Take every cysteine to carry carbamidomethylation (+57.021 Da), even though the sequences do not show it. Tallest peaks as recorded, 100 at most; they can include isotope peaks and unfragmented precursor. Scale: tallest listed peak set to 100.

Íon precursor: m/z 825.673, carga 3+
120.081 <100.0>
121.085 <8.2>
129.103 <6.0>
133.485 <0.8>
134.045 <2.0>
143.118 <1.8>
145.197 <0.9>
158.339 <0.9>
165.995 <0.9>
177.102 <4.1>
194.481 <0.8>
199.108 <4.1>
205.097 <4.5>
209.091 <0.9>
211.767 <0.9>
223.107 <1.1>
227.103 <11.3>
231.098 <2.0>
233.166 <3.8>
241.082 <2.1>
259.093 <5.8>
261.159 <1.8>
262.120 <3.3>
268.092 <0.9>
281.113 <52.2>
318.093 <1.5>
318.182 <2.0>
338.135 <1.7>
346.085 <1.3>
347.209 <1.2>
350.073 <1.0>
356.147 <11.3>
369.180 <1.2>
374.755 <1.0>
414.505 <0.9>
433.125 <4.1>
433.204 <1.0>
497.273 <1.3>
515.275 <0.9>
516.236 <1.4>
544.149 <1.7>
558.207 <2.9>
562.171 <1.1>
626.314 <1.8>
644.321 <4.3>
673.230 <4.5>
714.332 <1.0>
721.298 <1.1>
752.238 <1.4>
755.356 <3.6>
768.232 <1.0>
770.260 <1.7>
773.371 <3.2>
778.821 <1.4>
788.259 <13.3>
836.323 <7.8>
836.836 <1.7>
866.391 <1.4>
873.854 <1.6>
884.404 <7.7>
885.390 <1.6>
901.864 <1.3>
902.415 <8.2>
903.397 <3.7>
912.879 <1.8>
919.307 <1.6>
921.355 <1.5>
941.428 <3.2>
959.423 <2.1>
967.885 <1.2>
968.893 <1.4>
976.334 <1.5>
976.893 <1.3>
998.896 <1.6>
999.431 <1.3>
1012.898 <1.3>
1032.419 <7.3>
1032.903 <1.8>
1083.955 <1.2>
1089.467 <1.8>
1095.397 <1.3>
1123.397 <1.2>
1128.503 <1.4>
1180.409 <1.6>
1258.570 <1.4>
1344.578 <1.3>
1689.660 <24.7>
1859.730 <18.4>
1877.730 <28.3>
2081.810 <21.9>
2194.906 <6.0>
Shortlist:
1. EEKKEEEPEESDDDMGFGLFD (prob. 0.99)
Formula: C104H151N23O45S
Calculated monoisotopic mass: 2473.9955 Da
Share of listed intensity explained: 81%
Backbone bonds with an ion: 12 of 20
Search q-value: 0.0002
Taxon: Trichoplusia ni
Neutral mass: 2473.997 Da
Order not shown by the fragments: K3-E5, P8-E9, E10-S11, M15-G16
Ions assigned: y1 134.045; y2 281.113; b2 259.093; b5 644.321; b6 773.371; b7 902.415; b9 1128.503; b11 1344.578; b14 1689.660; b16 1877.730; b17 2+ 1012.898; b18 2081.810; b19 2194.906; y4-H2O 433.204; b2-H2O 241.082; b3-H2O 369.180; b4-H2O 497.273; b5-H2O 626.314; b6-H2O 755.356; b7-H2O 884.404; b7-NH3 885.390; b12-H2O 2+ 721.298; b13-H2O 2+ 778.821; b14-H2O 2+ 836.323; b16-H2O 1859.730; b18-NH3 2+ 1032.903; a2 231.098; GF-CO internal 177.102; EP-CO internal 199.108; GF internal 205.097; EP-H2O internal 209.091; EP internal 227.103; LF-CO internal 233.166; LF internal 261.159; GFG internal 262.120; SDD internal 318.093; FGL internal 318.182; EEP-H2O internal 338.135; DDD internal 346.085; EEP internal 356.147; PEESD internal 558.207; PEESDD internal 673.230; immonium F 120.081; immonium F isotope 121.085

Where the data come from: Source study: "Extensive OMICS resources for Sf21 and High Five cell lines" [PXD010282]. Species in the dataset: Spodoptera frugiperda and Trichoplusia ni. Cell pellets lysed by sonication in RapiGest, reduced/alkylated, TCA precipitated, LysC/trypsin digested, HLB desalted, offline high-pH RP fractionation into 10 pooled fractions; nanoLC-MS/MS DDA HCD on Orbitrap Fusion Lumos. Conditions of this sample: strain: High Five; material: cells; extract: tryptic peptides, high pH reversed-phase prefractionated; method: MaxQuant Andromeda peak list, HCD FTMS. The proteins had been digested by trypsin. Peaks come from MaxQuant's processed lists, in which most multiply charged fragments are given as 1+.